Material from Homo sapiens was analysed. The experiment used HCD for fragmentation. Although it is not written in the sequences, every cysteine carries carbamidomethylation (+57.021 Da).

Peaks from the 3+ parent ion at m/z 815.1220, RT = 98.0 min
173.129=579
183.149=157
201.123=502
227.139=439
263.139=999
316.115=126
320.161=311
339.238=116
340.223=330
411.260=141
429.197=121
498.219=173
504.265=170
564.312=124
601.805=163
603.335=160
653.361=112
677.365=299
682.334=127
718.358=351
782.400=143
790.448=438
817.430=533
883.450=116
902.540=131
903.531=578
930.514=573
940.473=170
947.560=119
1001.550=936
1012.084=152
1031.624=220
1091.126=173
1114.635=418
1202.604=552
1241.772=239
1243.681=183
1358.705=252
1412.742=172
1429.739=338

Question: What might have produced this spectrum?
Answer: [Acetyl]-ALLAEHLLKPLPADKQIETGPF (confidence 99%)

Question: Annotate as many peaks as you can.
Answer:
227.139 → b2
263.139 → y2
320.161 → y3
339.238 → LKP internal
340.223 → b3
411.260 → b4
601.805 → y11++
653.361 → PADKQI internal
677.365 → b6
790.448 → b7
903.531 → b8
947.560 → b17++
1012.084 → b18++
1031.624 → b9
1091.126 → b20++
1202.604 → y11
1241.772 → b11
1412.742 → y13

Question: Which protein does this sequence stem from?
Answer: Glycolipid transfer protein (GLTP, Q9NZD2), residues 2 to 23.

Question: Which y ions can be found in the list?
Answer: y2, y3, y11 and y13.

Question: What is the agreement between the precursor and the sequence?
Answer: Calculated m/z: 815.1247; error: -3.3 ppm.